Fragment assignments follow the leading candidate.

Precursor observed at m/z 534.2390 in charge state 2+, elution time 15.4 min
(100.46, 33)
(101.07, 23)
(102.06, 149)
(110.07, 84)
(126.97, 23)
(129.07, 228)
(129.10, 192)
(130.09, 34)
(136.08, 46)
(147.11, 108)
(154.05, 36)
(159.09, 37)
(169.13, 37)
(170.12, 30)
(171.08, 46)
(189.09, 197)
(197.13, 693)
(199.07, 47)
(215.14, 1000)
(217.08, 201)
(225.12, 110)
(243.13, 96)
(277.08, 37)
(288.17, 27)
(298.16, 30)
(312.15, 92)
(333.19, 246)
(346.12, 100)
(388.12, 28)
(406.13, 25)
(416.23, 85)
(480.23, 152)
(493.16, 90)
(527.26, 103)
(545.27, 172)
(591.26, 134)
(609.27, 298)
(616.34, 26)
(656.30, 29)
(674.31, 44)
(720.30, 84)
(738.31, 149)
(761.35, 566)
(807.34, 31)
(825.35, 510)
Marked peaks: 147.11 (y1) | 333.19 (y2) | 480.23 (y3) | 609.27 (y4) | 738.31 (y5) | 825.35 (y6) | 243.13 (b2) | 129.10 (y1-H2O) | 130.09 (y1-NH3) | 416.23 (y3-CH4SO) | 545.27 (y4-CH4SO) | 591.26 (y4-H2O) | 674.31 (y5-CH4SO) | 720.30 (y5-H2O) | 761.35 (y6-CH4SO) | 807.34 (y6-H2O) | 225.12 (b2-H2O) | 312.15 (b3-H2O) | 102.06 (a1) | 215.14 (a2) | 189.09 (int SE-CO) | 199.07 (int SE-H2O) | 217.08 (int SE) | 277.08 (int EM(+15.99)) | 346.12 (int SEE) | 388.12 (int EEM(+15.99)-H2O) | 406.13 (int EEM(+15.99)) | 493.16 (int SEEM(+15.99)) | 159.09 (imm W)
Candidate sequences:
  EISEEM(+15.99)WK (prob. 0.99)
Modifications: oxidation on M6
Calculated mass: 1066.4641 Da
Explained intensity: 77%
Precursor neutral mass: 1066.463 Da

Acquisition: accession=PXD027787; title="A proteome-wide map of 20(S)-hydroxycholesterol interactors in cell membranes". The sample was prepared from Mus musculus. Sample conditions: strain: NIH3T3; material: cell lysate; extract: biotinylated 20(S)-hydroxycholesterol probe pulldown. Digestion of the proteins employed trypsin. Fragmentation used: HCD.